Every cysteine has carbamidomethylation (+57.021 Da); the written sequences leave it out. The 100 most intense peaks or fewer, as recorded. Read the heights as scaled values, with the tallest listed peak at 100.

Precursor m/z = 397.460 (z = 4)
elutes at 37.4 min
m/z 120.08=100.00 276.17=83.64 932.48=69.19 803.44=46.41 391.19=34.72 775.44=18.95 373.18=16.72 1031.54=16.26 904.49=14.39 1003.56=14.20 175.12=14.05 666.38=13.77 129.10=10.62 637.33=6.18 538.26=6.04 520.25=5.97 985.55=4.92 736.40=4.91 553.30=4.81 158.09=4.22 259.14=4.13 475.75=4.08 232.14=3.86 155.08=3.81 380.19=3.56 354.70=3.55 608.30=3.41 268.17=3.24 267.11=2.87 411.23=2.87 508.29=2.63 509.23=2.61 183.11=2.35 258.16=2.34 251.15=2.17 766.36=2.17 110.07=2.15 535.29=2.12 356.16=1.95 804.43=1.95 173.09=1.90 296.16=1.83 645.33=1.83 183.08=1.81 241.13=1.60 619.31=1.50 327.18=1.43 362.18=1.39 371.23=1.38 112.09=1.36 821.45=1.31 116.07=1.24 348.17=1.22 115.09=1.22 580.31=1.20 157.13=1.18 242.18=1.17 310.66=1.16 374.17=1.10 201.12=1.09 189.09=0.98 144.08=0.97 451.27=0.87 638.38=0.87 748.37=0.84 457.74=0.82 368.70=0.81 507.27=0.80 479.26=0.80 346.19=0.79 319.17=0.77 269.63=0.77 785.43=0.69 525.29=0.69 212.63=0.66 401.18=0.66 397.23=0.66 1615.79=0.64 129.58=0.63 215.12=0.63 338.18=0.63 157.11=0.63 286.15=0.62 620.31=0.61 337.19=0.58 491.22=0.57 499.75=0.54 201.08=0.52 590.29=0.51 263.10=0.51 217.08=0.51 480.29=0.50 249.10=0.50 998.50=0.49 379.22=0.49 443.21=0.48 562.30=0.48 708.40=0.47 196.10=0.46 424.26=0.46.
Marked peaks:
y1 +R 175.12
y2 +T 276.17
y3 +D 391.19
y3(2+) 196.10
y4 +F 538.26
y4(2+) 269.63
y5 +V 637.33
y5(2+) 319.17
b2 +EA 201.08
b7 821.45
b7(2+) 411.23
b8(2+) +E 475.75
b9(2+) +V 525.29
y1-H2O 157.11
y1-NH3 158.09
y2-H2O 258.16
y2-NH3 259.14
y2-H2O(2+) 129.58
y3-H2O 373.18
y3-NH3 374.17
y4-H2O 520.25
y5-H2O 619.31
y5-NH3 620.31
y5-NH3(2+) 310.66
y6-H2O 748.37
y7-H2O(2+) 443.21
y8-H2O 998.50
b2-H2O 183.08
b3-H2O 296.16
b4-H2O 424.26
b4-H2O(2+) 212.63
b5-H2O 553.30
b6-H2O 666.38
b7-H2O 803.44
b8-H2O 932.48
b9-H2O 1031.54
a2 173.09
internal DT-CO 189.09
internal DT 217.08
internal IK 242.18
internal HE-H2O 249.10
internal LH 251.15
internal FD 263.10
internal HE 267.11
internal ELH-H2O 362.18
internal IKE 371.23
internal ELH 380.19
internal LHEV 479.26
internal KELH 508.29
internal ELHE 509.23
immonium R-NH3 112.09
immonium F 120.08
Peptide call: EAIKELHEVFDTR
Confidence: 0.99
Matched intensity: 79%
Cleavages seen: 7 of 12
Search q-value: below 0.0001
Order not fixed by the main ion series: E1-A2, I3-H7

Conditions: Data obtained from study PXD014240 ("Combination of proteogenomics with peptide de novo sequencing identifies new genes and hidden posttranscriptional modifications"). The sample comes from Sordaria macrospora. Conditions of this sample: strain: R19027 (wild type); genotype: wild type; genome: PRJNA391581; material: mycelium; time: 7 days; medium: BMM liquid medium; method: trypsin digestion, pH 8. Protease for the digest: trypsin.